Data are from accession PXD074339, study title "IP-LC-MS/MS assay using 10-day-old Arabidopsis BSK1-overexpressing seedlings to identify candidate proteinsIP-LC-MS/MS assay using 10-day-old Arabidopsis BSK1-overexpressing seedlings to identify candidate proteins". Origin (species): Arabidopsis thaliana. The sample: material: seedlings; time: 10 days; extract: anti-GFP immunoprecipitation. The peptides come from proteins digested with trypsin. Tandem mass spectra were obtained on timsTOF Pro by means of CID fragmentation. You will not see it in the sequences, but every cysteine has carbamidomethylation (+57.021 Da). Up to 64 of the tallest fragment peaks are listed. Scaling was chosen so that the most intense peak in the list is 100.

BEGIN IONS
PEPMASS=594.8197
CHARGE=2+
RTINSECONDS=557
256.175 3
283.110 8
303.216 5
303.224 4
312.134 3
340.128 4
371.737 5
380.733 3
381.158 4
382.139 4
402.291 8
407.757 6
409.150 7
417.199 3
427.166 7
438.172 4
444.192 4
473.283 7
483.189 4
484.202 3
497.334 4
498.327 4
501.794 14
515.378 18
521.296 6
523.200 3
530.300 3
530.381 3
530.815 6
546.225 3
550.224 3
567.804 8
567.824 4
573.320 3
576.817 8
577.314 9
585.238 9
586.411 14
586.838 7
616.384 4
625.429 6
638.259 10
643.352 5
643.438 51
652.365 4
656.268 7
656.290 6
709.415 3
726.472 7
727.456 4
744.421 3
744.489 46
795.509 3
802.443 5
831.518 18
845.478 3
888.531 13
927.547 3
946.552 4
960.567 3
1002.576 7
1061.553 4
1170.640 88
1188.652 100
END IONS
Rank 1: EGGGGSTGAIVRK (confident)
Modifications: none; Chemical formula: C48H85N17O18; Precursor mass error: -0.8 ppm; Backbone bonds with an ion: 11 of 12; Measured neutral mass: 1187.625 Da; Order not shown by the fragments: R12-K13
Identified fragments: 303.216 [y2], 402.291 [y3], 515.378 [y4], 586.411 [y5], 643.438 [y6], 744.489 [y7], 831.518 [y8], 888.531 [y9], 473.283 [y10^2], 1002.576 [y11], 501.794 [y11^2], 530.300 [y12^2], 546.225 [b7], 726.472 [y7-18], 727.456 [y7-17], 927.547 [y10-18], 521.296 [y12-18^2], 283.110 [b4-18], 340.128 [b5-18], 427.166 [b6-18], 585.238 [b8-18], 656.268 [b9-18], 1188.652 [parent]